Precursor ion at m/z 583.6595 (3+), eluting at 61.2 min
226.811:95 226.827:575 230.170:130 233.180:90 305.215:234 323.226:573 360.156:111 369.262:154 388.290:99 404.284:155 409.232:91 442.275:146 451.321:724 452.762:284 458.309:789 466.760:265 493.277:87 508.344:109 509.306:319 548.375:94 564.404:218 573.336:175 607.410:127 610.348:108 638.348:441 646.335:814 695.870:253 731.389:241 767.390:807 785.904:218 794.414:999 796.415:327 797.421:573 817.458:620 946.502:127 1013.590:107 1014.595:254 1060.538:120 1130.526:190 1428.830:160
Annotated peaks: 646.335 b8^2+, 458.309 y4, 817.458 y7, 466.760 b5^2+, 695.870 b9^2+, 731.389 b10^2+, 305.215 whole tag, 573.336 y5, 404.284 b1, 946.502 y8, 1060.538 y9, 360.156 PFD internal, 409.232 y7^2+
Interpretation: [+304.2071]-VRENEPFDVALR
Conf.: 99%
Could also be: n/a
Monoisotopic mass: 1747.9542 Da
Bond coverage: 8 of 11
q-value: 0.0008

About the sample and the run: Peptides were produced with trypsin as the protease. Data were collected on Orbitrap Fusion Lumos.